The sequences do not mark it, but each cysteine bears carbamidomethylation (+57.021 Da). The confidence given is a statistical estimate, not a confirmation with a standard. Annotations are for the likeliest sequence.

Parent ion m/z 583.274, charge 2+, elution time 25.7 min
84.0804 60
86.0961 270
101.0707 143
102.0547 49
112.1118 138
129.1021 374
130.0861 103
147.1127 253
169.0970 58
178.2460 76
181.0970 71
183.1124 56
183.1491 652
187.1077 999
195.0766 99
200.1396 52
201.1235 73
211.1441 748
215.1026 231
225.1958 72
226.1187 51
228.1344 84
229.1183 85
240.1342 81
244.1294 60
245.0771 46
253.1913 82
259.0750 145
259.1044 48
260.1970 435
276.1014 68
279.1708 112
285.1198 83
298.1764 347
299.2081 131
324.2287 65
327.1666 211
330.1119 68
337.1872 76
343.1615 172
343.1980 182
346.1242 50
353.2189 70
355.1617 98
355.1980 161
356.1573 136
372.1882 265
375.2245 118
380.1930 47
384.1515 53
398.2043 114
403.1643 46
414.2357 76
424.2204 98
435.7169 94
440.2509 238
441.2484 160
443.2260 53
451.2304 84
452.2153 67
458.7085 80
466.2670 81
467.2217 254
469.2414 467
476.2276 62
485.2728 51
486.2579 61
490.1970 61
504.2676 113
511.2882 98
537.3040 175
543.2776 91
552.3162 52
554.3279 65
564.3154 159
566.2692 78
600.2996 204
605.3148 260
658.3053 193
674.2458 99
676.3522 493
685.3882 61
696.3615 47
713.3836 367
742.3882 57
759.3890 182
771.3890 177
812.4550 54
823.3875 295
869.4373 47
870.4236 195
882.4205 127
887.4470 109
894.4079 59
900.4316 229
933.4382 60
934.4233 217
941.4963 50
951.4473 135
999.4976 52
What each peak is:
* 147.11 = y1+
* 260.20 = y2+
* 375.22 = y3+
* 504.27 = y4+
* 605.31 = y5+
* 676.35 = y6+
* 823.39 = y7+
* 951.45 = y8+
* 476.23 = y8++
* 215.10 = b2+
* 343.16 = b3+
* 490.20 = b4+
* 129.10 = y1-H2O+
* 130.09 = y1-NH3+
* 486.26 = y4-H2O+
* 759.39 = y7-CH4SO+
* 887.45 = y8-CH4SO+
* 933.44 = y8-H2O+
* 934.42 = y8-NH3+
* 467.22 = y8-H2O++
* 187.11 = a2+
* 346.12 = TED internal
* 84.08 = imm. K-NH3
* 86.10 = imm. L/I
* 101.07 = imm. Q
* 102.05 = imm. E
Assignment: DVQM(+15.99)ATEDLK - 0.99
Modified residues: oxidation on M4
Monoisotopic mass: 1164.5333 Da
Cleavages seen: 8 of 9
Residues whose order the peaks leave open: D1-V2

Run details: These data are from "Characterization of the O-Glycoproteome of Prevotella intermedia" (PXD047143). The sample under study is from Prevotella intermedia ATCC 25611 = DSM 20706. Experimental condition: strain: ATCC 25611. Enzyme: trypsin. Acquisition was done on Orbitrap Fusion Lumos.